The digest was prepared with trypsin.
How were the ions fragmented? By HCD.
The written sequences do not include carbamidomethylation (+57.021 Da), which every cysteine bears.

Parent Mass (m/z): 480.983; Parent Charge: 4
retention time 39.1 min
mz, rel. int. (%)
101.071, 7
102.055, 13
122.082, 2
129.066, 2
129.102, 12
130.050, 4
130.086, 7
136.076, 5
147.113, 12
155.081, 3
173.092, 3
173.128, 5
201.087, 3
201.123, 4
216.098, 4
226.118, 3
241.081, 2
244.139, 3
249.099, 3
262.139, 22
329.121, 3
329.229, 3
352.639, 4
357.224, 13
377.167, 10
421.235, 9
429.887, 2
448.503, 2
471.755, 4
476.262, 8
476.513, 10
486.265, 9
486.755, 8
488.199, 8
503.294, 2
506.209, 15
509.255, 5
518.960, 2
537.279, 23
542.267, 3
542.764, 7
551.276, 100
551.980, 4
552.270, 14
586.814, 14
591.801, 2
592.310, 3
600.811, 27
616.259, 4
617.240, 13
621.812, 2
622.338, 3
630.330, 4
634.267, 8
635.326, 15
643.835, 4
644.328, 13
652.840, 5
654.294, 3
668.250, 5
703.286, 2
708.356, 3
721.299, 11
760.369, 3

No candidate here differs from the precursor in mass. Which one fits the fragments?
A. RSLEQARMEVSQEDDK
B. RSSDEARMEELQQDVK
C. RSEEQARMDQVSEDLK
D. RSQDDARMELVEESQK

Candidate A: RSLEQARMEVSQEDDK. b and y ion matches: 17 for A, 2 for B, 2 for C and 2 for D.

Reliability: 99%
Assigned peaks:
| m/z | ion |
|---|---|
| 101.071 | immonium Q |
| 102.055 | immonium E |
| 129.102 | y1-H2O |
| 130.086 | y1-NH3 |
| 147.113 | y1 |
| 173.128 | internal-SL-CO |
| 201.123 | internal-SL |
| 216.098 | internal-SQ |
| 244.139 | b2 |
| 262.139 | y2 |
| 329.229 | a3 |
| 352.639 | y6-NH3(2+) |
| 357.224 | b3 |
| 377.167 | y3 |
| 421.235 | b7(2+) |
| 429.887 | b11(3+) |
| 486.265 | b4 |
| 486.755 | b8(2+) |
| 488.199 | y4-H2O |
| 506.209 | y4 |
| 542.267 | b9-H2O(2+) |
| 542.764 | b9-NH3(2+) |
| 551.276 | b9(2+) |
| 591.801 | b10-H2O(2+) |
| 600.811 | b10(2+) |
| 616.259 | y5-H2O |
| 617.240 | y5-NH3 |
| 634.267 | y5 |
| 635.326 | b11-H2O(2+) |
| 644.328 | b11(2+) |
| 654.294 | y11(2+) |
| 703.286 | y6-H2O |
| 708.356 | b12(2+) |
| 721.299 | y6 |